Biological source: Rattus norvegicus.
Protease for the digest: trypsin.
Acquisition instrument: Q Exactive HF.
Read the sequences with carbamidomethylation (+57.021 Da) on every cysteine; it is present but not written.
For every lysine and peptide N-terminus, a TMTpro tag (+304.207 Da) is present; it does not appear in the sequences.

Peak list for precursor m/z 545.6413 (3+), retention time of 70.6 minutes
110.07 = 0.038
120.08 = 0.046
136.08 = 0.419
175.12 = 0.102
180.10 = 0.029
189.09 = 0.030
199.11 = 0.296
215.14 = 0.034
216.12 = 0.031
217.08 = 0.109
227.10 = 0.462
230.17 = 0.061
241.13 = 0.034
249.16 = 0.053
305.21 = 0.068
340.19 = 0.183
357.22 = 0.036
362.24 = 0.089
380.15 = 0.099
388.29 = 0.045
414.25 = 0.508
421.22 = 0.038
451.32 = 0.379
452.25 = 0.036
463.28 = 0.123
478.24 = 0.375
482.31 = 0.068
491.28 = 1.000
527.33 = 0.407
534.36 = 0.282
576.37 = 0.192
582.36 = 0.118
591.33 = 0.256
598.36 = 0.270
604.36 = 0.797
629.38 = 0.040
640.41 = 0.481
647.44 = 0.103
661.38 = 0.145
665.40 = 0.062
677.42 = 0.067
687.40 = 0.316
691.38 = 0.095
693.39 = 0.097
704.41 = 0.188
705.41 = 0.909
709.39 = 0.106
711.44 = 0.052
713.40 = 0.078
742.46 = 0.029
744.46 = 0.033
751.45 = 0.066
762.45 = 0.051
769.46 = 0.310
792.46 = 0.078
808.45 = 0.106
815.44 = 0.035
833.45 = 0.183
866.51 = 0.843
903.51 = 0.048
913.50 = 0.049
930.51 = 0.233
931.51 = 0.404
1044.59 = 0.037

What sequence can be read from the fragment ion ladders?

The precursor at m/z 545.6413, charge 3+, has a neutral mass of 1633.902 Da.

y series, reading in from the C-terminus, initial value water plus a proton (19.018):
y1 175.12: +156.10 = R
y3 421.22: +246.10 = tentatively M(+15.99) + V, order unknown
y4 478.24: +57.02 = G
y5 591.33: +113.09 = L/I
y6 704.41: +113.08 = L/I
y7 833.45: +129.04 = E
y8 930.51: +97.06 = P
MH+ exceeds the last y ion by 704.40, corresponding to a stretch of undetermined residues

b fragments, read from the N-terminus, starting with one proton (1.007):
b1 362.24: +361.23 = G with the terminal +304.21
b2 491.28: +129.04 = E
b3 604.36: +113.08 = L/I
b4 705.41: +101.05 = T
b6 931.51: +226.10 = tentatively E + P, order unknown
b7 1044.59: +113.08 = L/I

So far the sequence reads GELTPELLG[246.10]R, with masses in place of the unread parts. L = Leu or Ile.

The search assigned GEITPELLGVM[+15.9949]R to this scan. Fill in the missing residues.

VM[+15.9949] accounts for the 246.10 gap (calc. 246.104).
Peptide mass: 1633.903 Da (calculated).

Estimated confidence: confident
Ion assignments:
175.12: y1
421.22: y3
478.24: y4
591.33: y5
704.41: y6
833.45: y7
930.51: y8
362.24: b1
491.28: b2
604.36: b3
705.41: b4
931.51: b6
1044.59: b7
357.22: y3-CH4SO
414.25: y4-CH4SO
527.33: y5-CH4SO
640.41: y6-CH4SO
769.46: y7-CH4SO
815.44: y7-H2O
866.51: y8-CH4SO
687.40: b4-H2O
913.50: b6-H2O
463.28: a2
576.37: a3
677.42: a4
903.51: a6
199.11: internal TP
215.14: internal IT
227.10: internal PE
340.19: internal PEL
305.21: tag ion